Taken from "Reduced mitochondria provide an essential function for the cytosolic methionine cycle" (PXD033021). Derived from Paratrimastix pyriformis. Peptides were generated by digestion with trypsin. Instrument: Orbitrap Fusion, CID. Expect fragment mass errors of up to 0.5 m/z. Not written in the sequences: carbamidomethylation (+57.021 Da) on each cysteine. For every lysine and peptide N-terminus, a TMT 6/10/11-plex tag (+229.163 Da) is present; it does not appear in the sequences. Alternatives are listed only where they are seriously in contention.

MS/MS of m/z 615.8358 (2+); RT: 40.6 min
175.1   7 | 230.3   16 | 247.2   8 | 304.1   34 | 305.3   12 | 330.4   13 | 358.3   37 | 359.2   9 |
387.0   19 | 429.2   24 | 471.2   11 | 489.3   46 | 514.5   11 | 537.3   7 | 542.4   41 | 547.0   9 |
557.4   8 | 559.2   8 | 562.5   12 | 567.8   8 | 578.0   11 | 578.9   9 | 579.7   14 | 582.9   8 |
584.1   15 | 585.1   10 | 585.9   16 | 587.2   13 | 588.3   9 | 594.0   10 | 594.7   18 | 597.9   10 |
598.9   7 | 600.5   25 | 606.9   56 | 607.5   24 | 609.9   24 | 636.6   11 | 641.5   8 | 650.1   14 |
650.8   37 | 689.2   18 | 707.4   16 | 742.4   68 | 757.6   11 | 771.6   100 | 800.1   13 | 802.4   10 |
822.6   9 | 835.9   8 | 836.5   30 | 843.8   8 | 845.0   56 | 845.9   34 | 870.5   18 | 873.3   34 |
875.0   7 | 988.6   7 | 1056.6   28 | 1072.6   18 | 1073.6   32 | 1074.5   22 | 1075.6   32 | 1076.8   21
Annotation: 742.4 b5; 606.9 precursor-H2O++; 489.3 y4; 542.4 b3; 358.3 b1; 304.1 y2; 873.3 y8; 1056.6 b8; 429.2 b2; 689.2 y6; 870.5 b6; 471.2 y4-H2O; 514.5 a3; 802.4 y7; 359.2 b1 M+1; 175.1 y1
Best hit: QALAEQGER (prob. 0.99)
Precursor mass error: +0.3 ppm
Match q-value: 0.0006
Protein match: Nuclear pore complex protein (PAPYR_2969, A0ABQ8UNH9)
Protein positions: 664-672
Protein's organism: Paratrimastix pyriformis
Measured neutral mass: 1229.657 Da